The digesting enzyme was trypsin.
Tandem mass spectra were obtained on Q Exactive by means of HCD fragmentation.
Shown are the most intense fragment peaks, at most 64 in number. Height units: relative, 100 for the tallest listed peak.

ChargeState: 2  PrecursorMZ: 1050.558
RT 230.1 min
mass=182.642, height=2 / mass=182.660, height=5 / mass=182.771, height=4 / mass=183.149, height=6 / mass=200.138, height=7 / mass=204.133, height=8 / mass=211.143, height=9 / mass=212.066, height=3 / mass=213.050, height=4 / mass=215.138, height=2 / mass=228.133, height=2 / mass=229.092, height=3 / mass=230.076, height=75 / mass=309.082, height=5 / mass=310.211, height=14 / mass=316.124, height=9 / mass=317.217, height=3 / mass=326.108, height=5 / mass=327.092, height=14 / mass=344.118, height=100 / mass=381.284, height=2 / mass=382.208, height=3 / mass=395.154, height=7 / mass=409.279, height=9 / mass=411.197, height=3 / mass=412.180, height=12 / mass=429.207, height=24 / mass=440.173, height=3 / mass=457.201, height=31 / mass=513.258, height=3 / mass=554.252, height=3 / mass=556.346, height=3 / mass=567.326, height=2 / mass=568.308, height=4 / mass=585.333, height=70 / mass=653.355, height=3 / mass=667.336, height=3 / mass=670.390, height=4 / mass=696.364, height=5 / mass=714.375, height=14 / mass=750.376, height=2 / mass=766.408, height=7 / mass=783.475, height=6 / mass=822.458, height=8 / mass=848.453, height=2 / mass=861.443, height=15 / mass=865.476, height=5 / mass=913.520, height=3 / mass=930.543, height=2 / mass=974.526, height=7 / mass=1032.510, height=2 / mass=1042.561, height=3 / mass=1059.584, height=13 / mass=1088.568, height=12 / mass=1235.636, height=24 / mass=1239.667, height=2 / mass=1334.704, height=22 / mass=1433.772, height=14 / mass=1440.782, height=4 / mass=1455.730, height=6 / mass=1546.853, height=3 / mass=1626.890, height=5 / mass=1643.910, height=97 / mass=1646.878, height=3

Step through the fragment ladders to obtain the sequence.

The precursor is at m/z 1050.558, its charge is 2+, and its neutral mass is 2099.101 Da.

y series, read from the C-terminus, starting from water plus a proton (19.018):
y2 204.133: +185.115 = possibly G + K
y3 317.217: +113.084 = L/I
y? 585.333: +268.116 = possibly H + M
y? 714.375: +129.042 = E
y? 861.443: +147.068 = F
y? 974.526: +113.083 = L/I
y? 1088.568: +114.042 = N
y? 1235.636: +147.068 = F
y? 1334.704: +99.068 = V
y? 1433.772: +99.068 = V
y? 1546.853: +113.081 = L/I
y? 1643.910: +97.057 = P
Mass difference, last y ion to MH+: 456.20 = a stretch of undetermined residues

The b ladder begins at 1.007 (a proton) and is read from the N-terminus:
b2 230.076: +229.069 = possibly D + N
b3 344.118: +114.042 = N
b4 457.201: +113.083 = L/I
b5 554.252: +97.051 = P
b6 667.336: +113.084 = L/I
b7 766.408: +99.072 = V
b8 865.476: +99.068 = V
b? 1239.667: +374.191 = a stretch of undetermined residues

Partial sequence: (229.069 Da)NLPLVVFNLFE(268.116 Da)L(185.115 Da). L is written for L/I.

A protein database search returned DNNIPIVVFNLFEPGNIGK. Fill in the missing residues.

DN weighs 229.070, for the gap of 229.069.
PGN weighs 268.117, for the gap of 268.116.
GK weighs 185.116, for the gap of 185.115.
The peptide's calculated mass is 2099.105 Da.

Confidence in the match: 0.99
Annotation:
183.149 int IP-CO
200.138 int NI-CO
204.133 y2
211.143 int IP
212.066 b2-H2O
213.050 b2-NH3
228.133 int NI
229.092 int NN
230.076 b2
310.211 int PIV
316.124 a3
317.217 y3
326.108 b3-H2O
327.092 b3-NH3
344.118 b3
382.208 int PGNI
409.279 int PIVV
429.207 a4
440.173 b4-NH3
457.201 b4
554.252 b5
556.346 int PIVVF
568.308 y6-NH3
585.333 y6
667.336 b6
670.390 int PIVVFN
696.364 y7-H2O
714.375 y7
766.408 b7
822.458 y15 2+
848.453 b8-NH3
861.443 y8
865.476 b8
974.526 y9
1088.568 y10
1235.636 y11
1239.667 b11
1334.704 y12
1433.772 y13
1546.853 y14
1626.890 y15-NH3
1643.910 y15